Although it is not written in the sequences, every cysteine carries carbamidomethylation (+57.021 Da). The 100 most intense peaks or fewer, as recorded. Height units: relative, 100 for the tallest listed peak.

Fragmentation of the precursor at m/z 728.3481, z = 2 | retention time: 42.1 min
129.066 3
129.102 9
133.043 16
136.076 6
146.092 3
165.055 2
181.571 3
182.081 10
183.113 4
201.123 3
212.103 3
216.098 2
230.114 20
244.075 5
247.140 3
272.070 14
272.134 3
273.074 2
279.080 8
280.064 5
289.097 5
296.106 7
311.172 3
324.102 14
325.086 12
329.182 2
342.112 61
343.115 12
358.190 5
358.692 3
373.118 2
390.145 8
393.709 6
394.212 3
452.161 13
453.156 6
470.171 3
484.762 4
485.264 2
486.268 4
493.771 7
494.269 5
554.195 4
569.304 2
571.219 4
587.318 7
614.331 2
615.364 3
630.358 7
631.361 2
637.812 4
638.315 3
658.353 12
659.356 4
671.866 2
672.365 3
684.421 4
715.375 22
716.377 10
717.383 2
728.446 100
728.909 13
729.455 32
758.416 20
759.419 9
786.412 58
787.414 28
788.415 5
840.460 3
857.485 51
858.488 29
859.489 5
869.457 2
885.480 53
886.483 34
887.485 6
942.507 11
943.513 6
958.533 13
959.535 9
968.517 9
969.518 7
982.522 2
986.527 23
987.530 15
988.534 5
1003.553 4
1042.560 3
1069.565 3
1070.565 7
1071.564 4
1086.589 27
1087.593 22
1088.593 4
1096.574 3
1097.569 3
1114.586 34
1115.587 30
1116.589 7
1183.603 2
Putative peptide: RDLTTAGAVTQCY
Confidence: high
Other candidates: -
Modified residues: only the fixed ones; Formula: C60H98N18O22S; Theoretical neutral mass: 1454.6824 Da; Intensity explained: 74%; Backbone bonds with an ion: 10 of 12; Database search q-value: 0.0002; Protein: Large ribosomal subunit protein eL20 (RPL18A, Q02543); Organism: Homo sapiens; Observed mass: 1454.682 Da
Fragment matches: 342.112 y2, 786.412 b8, 885.480 b9, 857.485 a9, 1114.586 b11, 886.483 b9 M+1, 1115.587 b11 M+1, 858.488 a9 M+1, 787.414 b8 M+1, 1086.589 a11, 986.527 b10, 715.375 b7, 1087.593 a11 M+1, 230.114 TQ internal, 758.416 a8, 133.043 imm. C(cam), 987.530 b10 M+1, 324.102 y2-H2O, 452.161 y3-H2O, 958.533 a10, 343.115 y2 M+1, 658.353 b6, 182.081 y1, 716.377 b7 M+1, 968.517 b10-H2O, 759.419 a8 M+1, 959.535 a10 M+1, 390.145 TQC internal, 969.518 b10-H2O M+1, 1116.589 b11 M+2, 493.771 b10 2+, 587.318 b5, 630.358 a6, 136.076 imm. Y, 393.709 b8 2+, 887.485 b9 M+2, 289.097 QC internal, 358.190 b7 2+, 494.269 b10 2+ M+1, 859.489 a9 M+2, 988.534 b10 M+2, 788.415 b8 M+2, 1088.593 a11 M+2, 183.113 VT-H2O internal, 484.762 b10-H2O 2+, 659.356 b6 M+1, 554.195 y4-NH3, 637.812 b12 2+, 571.219 y4, 486.268 b4, 129.066 AG internal, 470.171 y3, 311.172 VTQ-H2O internal, 394.212 b8 2+ M+1, 1096.574 b11-H2O, 638.315 b12 2+ M+1, 272.134 b2, 1097.569 b11-H2O M+1, 201.123 VT internal, 358.692 b7 2+ M+1, 212.103 TQ-H2O internal, 485.264 b10-H2O 2+ M+1, 569.304 b5-H2O, 329.182 VTQ internal, 631.361 a6 M+1, 717.383 b7 M+2

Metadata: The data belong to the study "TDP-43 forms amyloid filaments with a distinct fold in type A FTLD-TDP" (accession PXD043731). Sampled organism(s): Homo sapiens. Digestion protease: chymotrypsin. Instrument: Orbitrap Eclipse, HCD.